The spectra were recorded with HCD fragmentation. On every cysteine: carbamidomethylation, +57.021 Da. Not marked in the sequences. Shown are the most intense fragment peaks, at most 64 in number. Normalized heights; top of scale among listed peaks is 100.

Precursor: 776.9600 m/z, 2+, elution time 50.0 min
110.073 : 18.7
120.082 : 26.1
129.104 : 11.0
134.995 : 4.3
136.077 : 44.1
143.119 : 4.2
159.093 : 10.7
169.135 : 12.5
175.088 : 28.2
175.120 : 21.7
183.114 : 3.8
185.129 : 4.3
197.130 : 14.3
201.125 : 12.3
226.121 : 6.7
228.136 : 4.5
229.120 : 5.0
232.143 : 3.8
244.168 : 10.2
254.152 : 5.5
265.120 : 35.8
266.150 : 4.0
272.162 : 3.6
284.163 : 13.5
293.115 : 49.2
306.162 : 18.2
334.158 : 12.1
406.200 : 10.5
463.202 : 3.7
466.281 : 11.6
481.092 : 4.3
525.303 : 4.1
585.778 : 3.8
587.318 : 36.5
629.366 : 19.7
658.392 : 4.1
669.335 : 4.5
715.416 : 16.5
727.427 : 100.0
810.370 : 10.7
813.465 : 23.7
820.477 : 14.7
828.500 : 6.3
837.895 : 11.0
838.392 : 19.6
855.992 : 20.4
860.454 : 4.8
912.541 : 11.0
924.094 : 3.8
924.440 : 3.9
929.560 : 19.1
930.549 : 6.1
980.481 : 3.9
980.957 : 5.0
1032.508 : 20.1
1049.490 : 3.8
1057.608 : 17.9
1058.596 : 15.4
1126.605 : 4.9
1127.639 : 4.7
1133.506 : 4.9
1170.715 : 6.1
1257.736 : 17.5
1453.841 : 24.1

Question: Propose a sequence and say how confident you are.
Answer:
  VPVSLQTLKPVTDR	secure, 99%

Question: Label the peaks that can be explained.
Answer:
- y1, 175.120
- y5, 587.318
- y6, 715.416
- y7, 828.500
- y9, 1057.608
- y11, 1257.736
- y11 2+, 629.366
- y13, 1453.841
- y13 2+, 727.427
- b2, 197.130
- a2, 169.135
- PVS-H2O internal, 266.150
- PVS internal, 284.163
- PVSLQ internal, 525.303

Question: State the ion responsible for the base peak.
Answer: The ion y13 2+ gives the peak at m/z 727.427; it corresponds to the last 13 residues (PVSLQTLKPVTDR), charge 2+.

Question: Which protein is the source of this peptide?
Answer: WD repeat-containing protein WRAP73 (WRAP73, Q9P2S5), residues 313 to 326.

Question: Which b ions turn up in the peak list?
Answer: b2.

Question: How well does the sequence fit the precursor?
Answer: Theoretical m/z = 776.9565, thus error = +4.5 ppm.